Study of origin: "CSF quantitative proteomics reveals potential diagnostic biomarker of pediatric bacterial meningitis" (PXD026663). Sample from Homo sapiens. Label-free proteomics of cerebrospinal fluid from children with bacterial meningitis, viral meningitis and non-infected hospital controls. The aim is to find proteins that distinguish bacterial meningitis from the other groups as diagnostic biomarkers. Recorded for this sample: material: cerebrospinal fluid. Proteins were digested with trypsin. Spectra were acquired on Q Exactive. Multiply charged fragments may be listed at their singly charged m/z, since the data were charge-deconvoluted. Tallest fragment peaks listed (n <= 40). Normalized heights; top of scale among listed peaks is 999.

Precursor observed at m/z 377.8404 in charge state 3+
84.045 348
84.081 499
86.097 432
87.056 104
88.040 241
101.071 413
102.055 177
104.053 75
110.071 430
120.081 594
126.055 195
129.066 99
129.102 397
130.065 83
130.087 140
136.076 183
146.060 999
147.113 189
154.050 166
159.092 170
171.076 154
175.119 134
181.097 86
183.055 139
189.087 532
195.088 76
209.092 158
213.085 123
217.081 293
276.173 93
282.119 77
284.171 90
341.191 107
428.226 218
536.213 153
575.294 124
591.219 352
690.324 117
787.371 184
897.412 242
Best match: SEQPDFSGHK
Est. probability: 99%
Other candidates: none close
Modified residues: none
Theoretical neutral mass: 1130.4993 Da
Precursor error: +0.1 ppm
Share of listed intensity explained: 58%
Taxon: Homo sapiens
Matched peaks: 120.081 = immonium F; 189.087 = a2; 84.081 = immonium K-NH3; 110.071 = immonium H; 101.071 = immonium Q; 129.102 = y1-H2O; 84.045 = immonium E-H2O; 217.081 = b2; 897.412 = y8-H2O; 88.040 = immonium D; 428.226 = y4; 147.113 = y1; 787.371 = y7; 102.055 = immonium E; 130.087 = y1-NH3; 575.294 = y5; 690.324 = y6; 341.191 = y3; 284.171 = y2; 282.119 = int SGH